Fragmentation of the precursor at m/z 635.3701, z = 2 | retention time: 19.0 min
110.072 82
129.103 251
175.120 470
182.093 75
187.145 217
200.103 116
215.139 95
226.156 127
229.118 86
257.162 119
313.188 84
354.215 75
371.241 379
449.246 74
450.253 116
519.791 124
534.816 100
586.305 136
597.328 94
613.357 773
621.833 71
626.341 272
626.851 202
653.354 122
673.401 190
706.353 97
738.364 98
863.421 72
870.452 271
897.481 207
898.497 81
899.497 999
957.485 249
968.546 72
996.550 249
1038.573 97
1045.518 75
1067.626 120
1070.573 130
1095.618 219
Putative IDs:
1. TLRPEGTAAVVR: 99%
PTMs: none | Molecular formula: C54H96N18O17 | Calculated mass: 1268.7201 Da | Bond coverage: 6 of 11 | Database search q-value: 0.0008 | Protein match: Histidine--tRNA ligase (hisS, A0A1M6IEE6) | Residues: 77-88 | Neutral mass: 1268.726 Da | Specificity: one end was not made by the enzyme | Order taken from the database: T1-L2, P4-E5, G6-A9
Peak labels:
110.072 82 ?
129.103 251 ?
175.120 470 y1
182.093 75 ?
187.145 217 a2
200.103 116 ?
215.139 95 b2
226.156 127 ?
229.118 86 ?
257.162 119 y2-NH3
313.188 84 ?
354.215 75 b3-NH3
371.241 379 b3
449.246 74 b9^2
450.253 116 y9^2
519.791 124 y10-NH3^2
534.816 100 ?
586.305 136 ?
597.328 94 ?
613.357 773 ?
621.833 71 ?
626.341 272 ?
626.851 202 prec-NH3^2
653.354 122 ?
673.401 190 y7
706.353 97 ?
738.364 98 ?
863.421 72 ?
870.452 271 ?
897.481 207 b9
898.497 81 ?
899.497 999 y9
957.485 249 ?
968.546 72 ?
996.550 249 b10
1038.573 97 y10-NH3
1045.518 75 ?
1067.626 120 a11
1070.573 130 ?
1095.618 219 b11

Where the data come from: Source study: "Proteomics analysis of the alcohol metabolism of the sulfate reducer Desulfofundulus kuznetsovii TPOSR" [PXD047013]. Derived from Desulfofundulus sp. TPOSR. Sample conditions: strain: TPOSR (DSM 110707); genome: GCF_011393055.1; material: cells; treatment: lactate (20 mM) as electron donor; time: mid-exponential phase. Enzyme: trypsin. Which instrument and fragmentation? Orbitrap Exploris 480 and HCD.